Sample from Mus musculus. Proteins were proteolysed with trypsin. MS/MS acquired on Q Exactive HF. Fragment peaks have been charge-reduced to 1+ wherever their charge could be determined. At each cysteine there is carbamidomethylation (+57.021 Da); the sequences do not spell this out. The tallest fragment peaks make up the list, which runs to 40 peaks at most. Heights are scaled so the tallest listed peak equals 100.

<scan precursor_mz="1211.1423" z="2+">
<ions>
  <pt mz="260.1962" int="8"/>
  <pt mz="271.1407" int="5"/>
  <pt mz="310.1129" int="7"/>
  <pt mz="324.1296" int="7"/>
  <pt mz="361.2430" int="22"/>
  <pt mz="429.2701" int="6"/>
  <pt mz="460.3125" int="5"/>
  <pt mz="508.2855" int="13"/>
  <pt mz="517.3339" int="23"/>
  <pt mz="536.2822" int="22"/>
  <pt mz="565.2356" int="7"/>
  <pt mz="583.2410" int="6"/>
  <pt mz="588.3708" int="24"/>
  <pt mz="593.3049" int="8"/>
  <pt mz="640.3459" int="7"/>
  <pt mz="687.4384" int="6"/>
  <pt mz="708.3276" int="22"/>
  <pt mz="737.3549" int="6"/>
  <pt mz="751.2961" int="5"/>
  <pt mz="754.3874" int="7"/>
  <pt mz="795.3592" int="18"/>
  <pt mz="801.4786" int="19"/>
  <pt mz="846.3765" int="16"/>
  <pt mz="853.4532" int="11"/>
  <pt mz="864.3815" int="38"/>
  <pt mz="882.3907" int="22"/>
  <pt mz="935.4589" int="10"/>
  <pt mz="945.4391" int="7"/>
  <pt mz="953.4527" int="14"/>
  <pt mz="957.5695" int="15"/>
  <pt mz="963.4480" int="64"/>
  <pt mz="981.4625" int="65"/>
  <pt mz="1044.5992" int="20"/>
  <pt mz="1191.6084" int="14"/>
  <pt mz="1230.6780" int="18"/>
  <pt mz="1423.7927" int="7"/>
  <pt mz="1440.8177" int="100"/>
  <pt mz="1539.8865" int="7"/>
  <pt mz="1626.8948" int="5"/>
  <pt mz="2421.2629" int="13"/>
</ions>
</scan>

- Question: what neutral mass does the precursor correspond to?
  Neutral mass = 2 × (m/z − 1.00728) = 2420.270 Da.

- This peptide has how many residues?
  Residue count: 24.

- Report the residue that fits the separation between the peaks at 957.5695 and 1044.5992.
  The gap amounts to 87.0297; the matching residue is serine (S) at residue mass 87.0320.

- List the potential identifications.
  VLGEHGDSSVPIWSGVNVAGVTLK
Confidence: very strong

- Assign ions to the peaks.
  [(260.20, "y2"), (271.14, "int GVN"), (310.11, "int HGD"), (324.13, "int GEH"), (361.24, "y3"), (460.31, "y4"), (508.29, "a5"), (517.33, "y5"), (536.28, "b5"), (588.37, "y6"), (593.30, "b6"), (640.35, "int PIWSGV"), (687.44, "y7"), (708.33, "b7"), (795.36, "b8"), (801.48, "y8"), (864.38, "b9-H2O"), (882.39, "b9"), (957.57, "y10"), (963.45, "b10-H2O"), (981.46, "b10"), (1044.60, "y11"), (1191.61, "b12"), (1230.68, "y12"), (1423.79, "y14-NH3"), (1440.82, "y14"), (1539.89, "y15"), (2421.26, "prec")]

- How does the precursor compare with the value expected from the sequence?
  The calculated m/z is 1211.1423, so the error is 0.0 ppm.

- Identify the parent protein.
  L-lactate dehydrogenase C chain (Ldhc, P00342), residues 189 to 212.

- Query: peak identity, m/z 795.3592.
  You are looking at b8 at m/z 795.3592, which corresponds to the first 8 residues (VLGEHGDS), charge 1+.